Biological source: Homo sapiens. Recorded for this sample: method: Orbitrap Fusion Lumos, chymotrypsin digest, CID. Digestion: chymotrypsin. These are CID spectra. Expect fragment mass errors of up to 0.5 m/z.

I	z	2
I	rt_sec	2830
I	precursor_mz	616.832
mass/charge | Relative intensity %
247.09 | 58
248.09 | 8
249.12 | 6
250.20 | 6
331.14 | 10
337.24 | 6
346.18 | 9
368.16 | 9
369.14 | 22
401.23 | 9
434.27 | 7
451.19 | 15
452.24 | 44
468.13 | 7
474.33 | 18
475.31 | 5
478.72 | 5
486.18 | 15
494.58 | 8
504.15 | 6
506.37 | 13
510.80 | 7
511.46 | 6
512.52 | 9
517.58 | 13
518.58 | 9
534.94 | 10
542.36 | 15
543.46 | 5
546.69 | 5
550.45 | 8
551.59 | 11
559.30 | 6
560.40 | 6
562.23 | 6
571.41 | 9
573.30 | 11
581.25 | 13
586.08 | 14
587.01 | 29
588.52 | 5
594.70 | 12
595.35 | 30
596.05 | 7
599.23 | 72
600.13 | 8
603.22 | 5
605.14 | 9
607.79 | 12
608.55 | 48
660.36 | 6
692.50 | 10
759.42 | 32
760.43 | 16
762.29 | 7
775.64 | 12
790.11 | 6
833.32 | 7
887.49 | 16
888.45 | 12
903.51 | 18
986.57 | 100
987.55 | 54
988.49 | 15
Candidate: IDKTTTVQVPM (confidence 99%)
PTMs: none
Theoretical neutral mass: 1231.6482 Da
Bond coverage: 5 of 10
Protein: Thyroxine-binding globulin (SERPINA7, P05543)
Location: 227-237
Taxon: Homo sapiens
Neutral mass: 1231.649 Da
Cleavage: one end was not made by the enzyme
Fragment ions: 247.09 -> y2, 346.18 -> y3, 474.33 -> y4, 475.31 -> y4 iso1, 542.36 -> b5-NH3 or b10++, 559.30 -> b5, 573.30 -> y5, 607.79 -> precursor-H2O++, 660.36 -> b6, 759.42 -> b7, 760.43 -> b7 iso1, 887.49 -> b8, 986.57 -> b9, 987.55 -> b9 iso1